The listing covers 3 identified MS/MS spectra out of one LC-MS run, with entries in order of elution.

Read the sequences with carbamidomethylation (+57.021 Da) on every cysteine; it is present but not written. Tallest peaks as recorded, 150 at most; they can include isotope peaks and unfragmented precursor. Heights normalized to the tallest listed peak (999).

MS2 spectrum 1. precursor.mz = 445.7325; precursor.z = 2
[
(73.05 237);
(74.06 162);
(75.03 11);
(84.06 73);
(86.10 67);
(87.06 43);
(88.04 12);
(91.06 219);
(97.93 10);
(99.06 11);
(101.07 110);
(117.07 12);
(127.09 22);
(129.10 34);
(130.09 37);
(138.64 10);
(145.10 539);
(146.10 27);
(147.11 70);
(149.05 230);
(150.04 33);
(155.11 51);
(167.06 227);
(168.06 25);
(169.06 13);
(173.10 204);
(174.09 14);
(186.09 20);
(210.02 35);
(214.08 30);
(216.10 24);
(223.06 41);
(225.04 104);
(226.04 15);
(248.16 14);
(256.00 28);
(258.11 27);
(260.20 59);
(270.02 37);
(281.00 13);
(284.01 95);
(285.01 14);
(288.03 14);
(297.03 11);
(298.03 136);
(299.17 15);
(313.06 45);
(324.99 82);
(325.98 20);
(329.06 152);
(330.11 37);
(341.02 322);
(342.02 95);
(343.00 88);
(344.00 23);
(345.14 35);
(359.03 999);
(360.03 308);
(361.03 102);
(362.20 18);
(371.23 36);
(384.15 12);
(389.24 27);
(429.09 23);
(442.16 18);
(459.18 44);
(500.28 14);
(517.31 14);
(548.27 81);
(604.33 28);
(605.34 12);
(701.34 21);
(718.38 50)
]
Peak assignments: 147.11 (y1); 260.20 (y2); 389.24 (y3); 604.33 (y5); 718.38 (y6); 129.10 (y1-H2O); 130.09 (y1-NH3); 371.23 (y3-H2O); 500.28 (y4-NH3); 701.34 (y6-NH3); 74.06 (a1); 145.10 (a2); 459.18 (internal NSQE); 86.10 (L/I immonium); 87.06 (N immonium); 101.07 (Q immonium); 146.10 (a2 isotope)
Proposed sequence: TANSQELK
How sure: almost certain, 99%

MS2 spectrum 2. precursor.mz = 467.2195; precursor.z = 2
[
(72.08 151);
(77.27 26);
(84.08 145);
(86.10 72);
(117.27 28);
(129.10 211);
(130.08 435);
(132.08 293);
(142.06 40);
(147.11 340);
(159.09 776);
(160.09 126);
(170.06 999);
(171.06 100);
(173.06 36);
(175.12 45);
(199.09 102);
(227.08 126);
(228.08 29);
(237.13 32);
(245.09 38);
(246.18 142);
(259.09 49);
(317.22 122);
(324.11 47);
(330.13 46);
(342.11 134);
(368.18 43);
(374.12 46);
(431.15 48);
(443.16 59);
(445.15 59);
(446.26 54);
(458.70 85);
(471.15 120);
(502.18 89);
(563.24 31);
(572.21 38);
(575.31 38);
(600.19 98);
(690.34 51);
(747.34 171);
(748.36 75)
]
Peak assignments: 147.11 (y1); 246.18 (y2); 317.22 (y3); 446.26 (y4); 575.31 (y5); 690.34 (y6); 747.34 (y7); 129.10 (y1-H2O); 458.70 (parent-NH3 2+); 330.13 (internal EEA); 374.12 (internal DEE); 445.15 (internal DEEA); 72.08 (V immonium); 84.08 (K-NH3 immonium); 159.09 (W immonium)
Proposed sequence: WGDEEAVK
How sure: almost certain, 99%

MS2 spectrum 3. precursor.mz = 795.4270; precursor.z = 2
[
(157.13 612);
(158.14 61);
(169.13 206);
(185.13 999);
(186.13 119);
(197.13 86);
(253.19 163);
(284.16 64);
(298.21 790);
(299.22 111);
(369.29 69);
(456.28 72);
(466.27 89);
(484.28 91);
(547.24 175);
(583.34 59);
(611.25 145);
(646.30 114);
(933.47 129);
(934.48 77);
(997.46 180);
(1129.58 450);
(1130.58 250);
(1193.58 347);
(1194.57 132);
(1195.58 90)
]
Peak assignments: 611.25 (y5); 997.46 (y9); 1193.58 (y11); 185.13 (b2); 298.21 (b3); 547.24 (y5-CH4SO); 1129.58 (y11-CH4SO); 157.13 (a2); 169.13 (internal VP-CO); 197.13 (internal VP); 284.16 (internal PVS); 484.28 (internal PVSSL); 158.14 (a2 isotope); 299.22 (b3 isotope); 1130.58 (y11-CH4SO isotope)
Proposed sequence: AILVPVSSLVM[+15.9949]DDSK
How sure: highly likely, 90%

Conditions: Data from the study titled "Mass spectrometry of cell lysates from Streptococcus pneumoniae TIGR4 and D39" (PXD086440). Species in the dataset: Streptococcus pneumoniae TIGR4 and Streptococcus pneumoniae D39. Cell lysates of Streptococcus pneumoniae strains TIGR4, a TIGR4 prp deletion mutant and D39 were fractionated by size-exclusion chromatography to identify an unknown protease. Protein bands from SDS-PAGE of the collected fractions were excised and identified by LC-MS/MS. Enzyme: trypsin. The experiment used Q Exactive HF as its mass spectrometer.